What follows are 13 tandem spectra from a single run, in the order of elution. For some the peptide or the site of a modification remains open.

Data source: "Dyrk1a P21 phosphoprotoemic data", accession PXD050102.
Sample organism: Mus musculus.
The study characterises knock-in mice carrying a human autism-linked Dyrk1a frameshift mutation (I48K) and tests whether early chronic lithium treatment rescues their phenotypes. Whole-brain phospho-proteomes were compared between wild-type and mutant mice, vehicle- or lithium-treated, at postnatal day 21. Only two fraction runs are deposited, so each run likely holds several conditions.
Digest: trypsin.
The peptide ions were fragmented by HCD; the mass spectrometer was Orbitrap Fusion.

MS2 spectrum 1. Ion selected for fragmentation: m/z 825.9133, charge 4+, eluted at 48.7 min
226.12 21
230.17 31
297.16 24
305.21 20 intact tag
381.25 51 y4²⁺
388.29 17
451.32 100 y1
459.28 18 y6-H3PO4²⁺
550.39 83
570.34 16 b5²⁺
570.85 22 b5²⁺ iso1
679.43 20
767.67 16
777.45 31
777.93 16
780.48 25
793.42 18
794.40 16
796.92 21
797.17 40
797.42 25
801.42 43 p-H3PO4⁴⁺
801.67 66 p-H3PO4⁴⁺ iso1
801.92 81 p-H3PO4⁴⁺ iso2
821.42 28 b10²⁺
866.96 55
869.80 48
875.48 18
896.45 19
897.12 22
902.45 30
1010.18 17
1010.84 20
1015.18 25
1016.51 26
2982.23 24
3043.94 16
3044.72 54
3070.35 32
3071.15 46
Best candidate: [TMTpro]-K[TMTpro]AMAEEDNGSIGEETDSS[Phospho]PGRK[TMTpro] 45%; or [TMTpro]-K[TMTpro]AMAEEDNGSIGEETDS[Phospho]SPGRK[TMTpro] 15%; or none of these 40%
Same sequence; the site is what is uncertain.

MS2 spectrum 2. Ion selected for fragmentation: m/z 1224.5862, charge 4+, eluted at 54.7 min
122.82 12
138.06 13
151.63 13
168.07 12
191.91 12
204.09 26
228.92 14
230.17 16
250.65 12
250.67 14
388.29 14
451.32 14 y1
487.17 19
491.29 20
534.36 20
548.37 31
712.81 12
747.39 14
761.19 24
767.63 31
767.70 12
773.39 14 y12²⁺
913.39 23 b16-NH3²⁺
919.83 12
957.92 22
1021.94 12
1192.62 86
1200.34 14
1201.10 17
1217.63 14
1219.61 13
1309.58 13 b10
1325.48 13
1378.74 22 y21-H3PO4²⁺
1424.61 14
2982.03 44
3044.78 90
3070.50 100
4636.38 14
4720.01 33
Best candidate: [TMTpro]-SHSSSSSSEENSSSSAAQPLLAGEK[TMTpro]ES[Phospho]PSSAADDHSVQK[TMTpro] 45%; or none of these 55%

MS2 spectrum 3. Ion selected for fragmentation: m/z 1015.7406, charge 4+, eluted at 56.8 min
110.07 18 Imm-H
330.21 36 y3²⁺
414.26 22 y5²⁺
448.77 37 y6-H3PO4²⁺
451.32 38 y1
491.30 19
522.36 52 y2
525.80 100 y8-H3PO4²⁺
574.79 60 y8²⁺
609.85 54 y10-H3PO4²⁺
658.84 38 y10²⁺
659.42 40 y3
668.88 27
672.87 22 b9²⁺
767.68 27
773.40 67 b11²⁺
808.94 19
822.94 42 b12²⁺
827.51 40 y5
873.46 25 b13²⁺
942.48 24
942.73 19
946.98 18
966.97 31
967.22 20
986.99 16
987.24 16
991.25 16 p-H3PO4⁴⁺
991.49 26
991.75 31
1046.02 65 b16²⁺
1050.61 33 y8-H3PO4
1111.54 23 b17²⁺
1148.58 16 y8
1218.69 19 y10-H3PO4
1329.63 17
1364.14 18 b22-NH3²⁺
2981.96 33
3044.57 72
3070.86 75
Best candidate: [TMTpro]-NRPETSLNQSNVTTEDMYTNGSPAPGS[Phospho]PAHAK[TMTpro] 90%
PTMs: a TMTpro tag on the N-terminus, phosphorylation on S27 and a TMTpro tag on K32; Chemical formula: C155[13C]14H270N45[15N]4O62PS; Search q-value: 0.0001; Source protein: 55 kDa erythrocyte membrane protein (Mpp1, P70290)

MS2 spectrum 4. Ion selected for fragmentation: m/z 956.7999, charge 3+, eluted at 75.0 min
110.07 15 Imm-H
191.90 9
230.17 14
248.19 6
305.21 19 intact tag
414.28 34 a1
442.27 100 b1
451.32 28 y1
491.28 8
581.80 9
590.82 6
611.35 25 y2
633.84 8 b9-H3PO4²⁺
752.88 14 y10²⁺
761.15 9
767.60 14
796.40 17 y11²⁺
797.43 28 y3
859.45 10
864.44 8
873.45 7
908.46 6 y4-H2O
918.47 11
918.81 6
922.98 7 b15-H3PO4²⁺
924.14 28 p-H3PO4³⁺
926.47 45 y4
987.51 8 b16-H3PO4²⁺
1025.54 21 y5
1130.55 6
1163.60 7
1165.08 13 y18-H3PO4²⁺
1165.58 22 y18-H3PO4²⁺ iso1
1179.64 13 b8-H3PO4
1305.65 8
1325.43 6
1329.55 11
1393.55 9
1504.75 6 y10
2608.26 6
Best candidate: [TMTpro]-HPS[Phospho]IETLDSPTGSHVEWC[Carbamidomethyl]K[TMTpro] 70%; or [TMTpro]-HPSIET[Phospho]LDSPTGSHVEWC[Carbamidomethyl]K[TMTpro] 25%
Same sequence; the site is what is uncertain.
Source protein: Phosphatidylinositol-3-phosphate phosphatase MTMR1 (Mtmr1, Q9Z2C4)

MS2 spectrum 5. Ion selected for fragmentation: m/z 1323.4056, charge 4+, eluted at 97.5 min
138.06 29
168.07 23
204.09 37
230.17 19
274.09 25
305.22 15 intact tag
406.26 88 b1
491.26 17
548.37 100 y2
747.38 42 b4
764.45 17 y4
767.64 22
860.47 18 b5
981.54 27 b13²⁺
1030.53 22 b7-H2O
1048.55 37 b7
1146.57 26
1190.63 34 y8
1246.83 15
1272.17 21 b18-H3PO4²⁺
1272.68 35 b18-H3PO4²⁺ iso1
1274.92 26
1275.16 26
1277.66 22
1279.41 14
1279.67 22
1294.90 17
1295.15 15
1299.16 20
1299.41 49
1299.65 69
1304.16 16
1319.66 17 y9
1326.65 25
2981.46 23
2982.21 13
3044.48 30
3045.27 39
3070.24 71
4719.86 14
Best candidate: [TMTpro]-TPEDISTPPEGTK[TMTpro]PC[Carbamidomethyl]LQT[Phospho]PVTSERGS[Phospho]PIVQEPEEASEPK[TMTpro] 55%; or [TMTpro]-TPEDISTPPEGTK[TMTpro]PC[Carbamidomethyl]LQT[Phospho]PVTS[Phospho]ERGSPIVQEPEEASEPK[TMTpro] 15%; or [TMTpro]-TPEDISTPPEGTK[TMTpro]PC[Carbamidomethyl]LQT[Phospho]PVT[Phospho]SERGSPIVQEPEEASEPK[TMTpro] 5%; or none of these 25%
Same sequence; the site is what is uncertain.

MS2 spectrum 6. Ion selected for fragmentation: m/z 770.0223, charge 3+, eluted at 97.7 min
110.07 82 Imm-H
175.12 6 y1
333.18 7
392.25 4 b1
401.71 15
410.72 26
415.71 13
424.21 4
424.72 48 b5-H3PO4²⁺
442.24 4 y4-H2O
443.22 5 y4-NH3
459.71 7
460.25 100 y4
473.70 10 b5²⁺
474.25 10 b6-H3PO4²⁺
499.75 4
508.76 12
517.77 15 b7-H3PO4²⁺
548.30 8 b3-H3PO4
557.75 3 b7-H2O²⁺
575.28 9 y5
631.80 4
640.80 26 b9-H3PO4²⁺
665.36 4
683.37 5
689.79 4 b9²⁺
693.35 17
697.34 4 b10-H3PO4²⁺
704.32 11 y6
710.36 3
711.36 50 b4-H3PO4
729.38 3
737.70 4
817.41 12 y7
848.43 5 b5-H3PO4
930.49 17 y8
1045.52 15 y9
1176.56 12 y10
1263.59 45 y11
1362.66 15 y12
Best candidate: [TMTpro]-SSS[Phospho]YHVSMDLLEDPTSR 55%; or [TMTpro]-SS[Phospho]SYHVSMDLLEDPTSR 40%; or [TMTpro]-S[Phospho]SSYHVSMDLLEDPTSR 5%
Same sequence; the site is what is uncertain.
Source protein: Sodium channel protein type 2 subunit alpha (Scn2a, B1AWN6)

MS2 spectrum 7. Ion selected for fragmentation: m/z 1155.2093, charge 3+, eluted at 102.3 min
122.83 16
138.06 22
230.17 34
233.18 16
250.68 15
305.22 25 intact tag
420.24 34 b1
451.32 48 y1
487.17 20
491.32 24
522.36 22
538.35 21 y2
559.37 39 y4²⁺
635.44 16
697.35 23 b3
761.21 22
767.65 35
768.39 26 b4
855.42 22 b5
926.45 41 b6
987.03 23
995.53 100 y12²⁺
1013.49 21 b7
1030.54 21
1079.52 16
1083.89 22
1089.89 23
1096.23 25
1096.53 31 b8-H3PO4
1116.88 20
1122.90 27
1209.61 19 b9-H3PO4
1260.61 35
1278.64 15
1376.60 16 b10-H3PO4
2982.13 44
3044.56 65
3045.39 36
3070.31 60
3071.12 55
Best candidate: [TMTpro]-DYNASAST[Phospho]IS[Phospho]PPSSMEEDK[TMTpro]FSK[TMTpro] 95%
PTMs: a TMTpro tag on the N-terminus, phosphorylation on T8, phosphorylation on S10, a TMTpro tag on K19 and a TMTpro tag on K22; Chemical formula: C125[13C]21H232N28[15N]6O55P2S; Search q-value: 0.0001; Source protein: Microtubule-associated protein 1B (Map1b, P14873)

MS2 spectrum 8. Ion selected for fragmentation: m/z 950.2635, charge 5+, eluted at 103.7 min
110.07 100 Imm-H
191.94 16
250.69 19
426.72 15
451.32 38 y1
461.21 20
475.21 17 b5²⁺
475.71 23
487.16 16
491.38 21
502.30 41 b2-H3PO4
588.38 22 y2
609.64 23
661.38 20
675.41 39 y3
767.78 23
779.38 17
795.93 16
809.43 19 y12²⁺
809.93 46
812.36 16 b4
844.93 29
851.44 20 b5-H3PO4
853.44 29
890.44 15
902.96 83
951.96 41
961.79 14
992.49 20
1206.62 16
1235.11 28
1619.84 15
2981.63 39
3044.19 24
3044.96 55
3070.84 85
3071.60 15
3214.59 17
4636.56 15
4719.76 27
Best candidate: [TMTpro]-QS[Phospho]PDHPTLGASVLHITENGPTEVDYSPSDIQDSSLSHK[TMTpro] 60%; or none of these 40%

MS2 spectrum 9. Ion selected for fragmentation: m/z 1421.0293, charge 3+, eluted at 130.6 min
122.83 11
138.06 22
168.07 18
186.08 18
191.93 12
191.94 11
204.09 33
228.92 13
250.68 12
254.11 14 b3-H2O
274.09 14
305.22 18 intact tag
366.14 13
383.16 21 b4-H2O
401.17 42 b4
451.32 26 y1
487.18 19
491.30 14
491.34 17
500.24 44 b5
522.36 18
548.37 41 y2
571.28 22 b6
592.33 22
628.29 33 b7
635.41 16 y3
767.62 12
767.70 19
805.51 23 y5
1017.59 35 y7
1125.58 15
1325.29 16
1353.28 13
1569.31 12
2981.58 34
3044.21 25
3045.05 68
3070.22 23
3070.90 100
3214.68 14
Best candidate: [Acetyl]-AASEVAGLGAGTPSPSESSALC[Carbamidomethyl]ASK[TMTpro]SDES[Phospho]LPDGLSPK[TMTpro] 25%; or [Acetyl]-AASEVAGLGAGTPS[Phospho]PSESSALC[Carbamidomethyl]ASK[TMTpro]SDESLPDGLSPK[TMTpro] 20%; or [Acetyl]-AASEVAGLGAGT[Phospho]PSPSESSALC[Carbamidomethyl]ASK[TMTpro]SDESLPDGLSPK[TMTpro] 10%; or [Acetyl]-AASEVAGLGAGTPSPSESSALC[Carbamidomethyl]ASK[TMTpro]S[Phospho]DESLPDGLSPK[TMTpro] 10%; or none of these 35%
Same sequence; the site is what is uncertain.

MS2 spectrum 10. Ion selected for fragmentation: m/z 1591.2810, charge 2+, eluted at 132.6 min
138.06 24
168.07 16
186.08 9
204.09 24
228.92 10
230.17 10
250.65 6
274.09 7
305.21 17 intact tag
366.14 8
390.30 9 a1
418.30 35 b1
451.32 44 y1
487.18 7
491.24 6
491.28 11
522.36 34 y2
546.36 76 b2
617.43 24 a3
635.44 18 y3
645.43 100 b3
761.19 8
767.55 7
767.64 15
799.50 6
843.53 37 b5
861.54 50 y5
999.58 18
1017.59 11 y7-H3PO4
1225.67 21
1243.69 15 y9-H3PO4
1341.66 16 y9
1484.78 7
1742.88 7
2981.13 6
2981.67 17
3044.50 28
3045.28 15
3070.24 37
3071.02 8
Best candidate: [TMTpro]-LQVPTPEEM[Oxidation]SNLT[Phospho]PESS[Phospho]PELAK[TMTpro] 60%; or [TMTpro]-LQVPTPEEM[Oxidation]S[Phospho]NLTPESS[Phospho]PELAK[TMTpro] 15%; or [TMTpro]-LQVPTPEEM[Oxidation]SNLT[Phospho]PES[Phospho]SPELAK[TMTpro] 10%; or none of these 15%
Same sequence; the site is what is uncertain.
Source protein: Serine/threonine-protein kinase BRSK2 (Brsk2, Q69Z98)

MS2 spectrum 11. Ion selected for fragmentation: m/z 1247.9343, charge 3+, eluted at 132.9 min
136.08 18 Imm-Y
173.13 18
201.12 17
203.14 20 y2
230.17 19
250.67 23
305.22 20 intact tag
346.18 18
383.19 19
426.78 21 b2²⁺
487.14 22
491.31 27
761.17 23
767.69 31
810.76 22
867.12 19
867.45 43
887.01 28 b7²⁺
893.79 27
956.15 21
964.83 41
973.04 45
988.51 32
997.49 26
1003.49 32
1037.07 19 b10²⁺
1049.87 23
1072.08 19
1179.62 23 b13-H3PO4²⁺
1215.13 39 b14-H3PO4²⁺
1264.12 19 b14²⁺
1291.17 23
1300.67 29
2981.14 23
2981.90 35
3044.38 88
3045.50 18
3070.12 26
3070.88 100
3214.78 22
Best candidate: [TMTpro]-K[TMTpro]DK[TMTpro]EETEGNESS[Phospho]EATS[Phospho]PVNAIYSLA 30%; or [TMTpro]-K[TMTpro]DK[TMTpro]EETEGNES[Phospho]SEATS[Phospho]PVNAIYSLA 25%; or [TMTpro]-K[TMTpro]DK[TMTpro]EETEGNESS[Phospho]EATSPVNAIYS[Phospho]LA 10%; or [TMTpro]-K[TMTpro]DK[TMTpro]EETEGNES[Phospho]SEATSPVNAIYS[Phospho]LA 10%; or none of these 25%
Same sequence; the site is what is uncertain.

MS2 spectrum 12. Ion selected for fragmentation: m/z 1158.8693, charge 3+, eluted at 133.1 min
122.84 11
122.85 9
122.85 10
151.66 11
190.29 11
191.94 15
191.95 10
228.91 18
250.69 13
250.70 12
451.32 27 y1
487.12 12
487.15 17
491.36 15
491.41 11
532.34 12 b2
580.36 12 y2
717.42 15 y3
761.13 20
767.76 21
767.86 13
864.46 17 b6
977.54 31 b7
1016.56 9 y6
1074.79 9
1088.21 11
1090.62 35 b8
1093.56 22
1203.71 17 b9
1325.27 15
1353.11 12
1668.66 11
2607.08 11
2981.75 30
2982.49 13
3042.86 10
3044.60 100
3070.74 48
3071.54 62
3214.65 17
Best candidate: [TMTpro]-VQSGMGLILQGYES[Phospho]GS[Phospho]EEEGEIHEK[TMTpro] 45%; or [TMTpro]-VQSGMGLILQGY[Phospho]ES[Phospho]GSEEEGEIHEK[TMTpro] 20%; or [TMTpro]-VQSGMGLILQGY[Phospho]ESGS[Phospho]EEEGEIHEK[TMTpro] 20%
Same sequence; the site is what is uncertain.

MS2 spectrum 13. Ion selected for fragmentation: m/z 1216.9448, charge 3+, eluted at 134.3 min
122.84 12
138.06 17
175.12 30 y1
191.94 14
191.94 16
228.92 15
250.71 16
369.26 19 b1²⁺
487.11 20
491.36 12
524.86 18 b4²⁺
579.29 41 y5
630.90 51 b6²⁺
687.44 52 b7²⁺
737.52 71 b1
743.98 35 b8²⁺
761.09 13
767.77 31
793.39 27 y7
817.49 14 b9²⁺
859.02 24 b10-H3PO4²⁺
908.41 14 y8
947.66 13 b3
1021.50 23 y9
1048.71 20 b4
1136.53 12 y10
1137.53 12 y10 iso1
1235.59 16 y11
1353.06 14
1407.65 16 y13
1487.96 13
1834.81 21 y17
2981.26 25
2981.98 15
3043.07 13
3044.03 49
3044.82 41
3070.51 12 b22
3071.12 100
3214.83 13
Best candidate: [TMTpro]-K[TMTpro]PITPDLLM[Oxidation]T[Phospho]PSDQGDVDLDVDFAADR 99%
PTMs: a TMTpro tag on the N-terminus, a TMTpro tag on K1, oxidation on M9 and phosphorylation on T10; Chemical formula: C143[13C]14H253N34[15N]4O56PS; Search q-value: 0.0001; Source protein: Sodium-dependent proline transporter (Slc6a7, Q6PGE7)